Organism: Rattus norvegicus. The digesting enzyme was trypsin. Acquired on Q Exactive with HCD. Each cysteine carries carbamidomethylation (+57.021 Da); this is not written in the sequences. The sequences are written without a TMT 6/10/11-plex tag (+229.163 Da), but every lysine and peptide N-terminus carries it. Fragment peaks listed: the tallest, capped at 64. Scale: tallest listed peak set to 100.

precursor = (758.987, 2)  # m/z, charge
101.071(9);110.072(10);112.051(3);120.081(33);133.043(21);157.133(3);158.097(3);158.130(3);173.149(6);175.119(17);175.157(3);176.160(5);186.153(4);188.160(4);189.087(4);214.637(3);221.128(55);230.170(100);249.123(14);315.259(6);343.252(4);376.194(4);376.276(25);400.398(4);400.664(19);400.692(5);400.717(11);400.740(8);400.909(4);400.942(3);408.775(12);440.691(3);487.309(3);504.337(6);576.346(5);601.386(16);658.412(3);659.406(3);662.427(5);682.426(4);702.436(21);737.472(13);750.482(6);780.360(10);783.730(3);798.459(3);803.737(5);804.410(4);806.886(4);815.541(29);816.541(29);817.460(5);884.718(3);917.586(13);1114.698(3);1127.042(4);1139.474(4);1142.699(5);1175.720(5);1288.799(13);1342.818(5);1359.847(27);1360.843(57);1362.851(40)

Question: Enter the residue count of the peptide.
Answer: Residue count: 7.

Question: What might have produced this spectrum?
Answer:
1) LKDTPQK (prob. 0.98)

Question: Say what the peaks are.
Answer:
mz,ion
101.07,imm. Q
230.17,whole tag
315.26,a1
343.25,b1
376.28,y1
400.72,y5-NH3 2+
487.31,y2-NH3
504.34,y2
601.39,y3
702.44,y4
750.48,precursor-NH3 2+
815.54,b3
816.54,b3 isotope
817.46,y5

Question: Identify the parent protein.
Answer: Xanthine dehydrogenase/oxidase (Xdh, P22985), residues 218 to 224.

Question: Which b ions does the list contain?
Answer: b1 and b3.

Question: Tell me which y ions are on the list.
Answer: y1, y2, y3, y4 and y5.

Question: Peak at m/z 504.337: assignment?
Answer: m/z 504.337 is assigned as y2, that is, the last 2 residues (QK), charge 1+.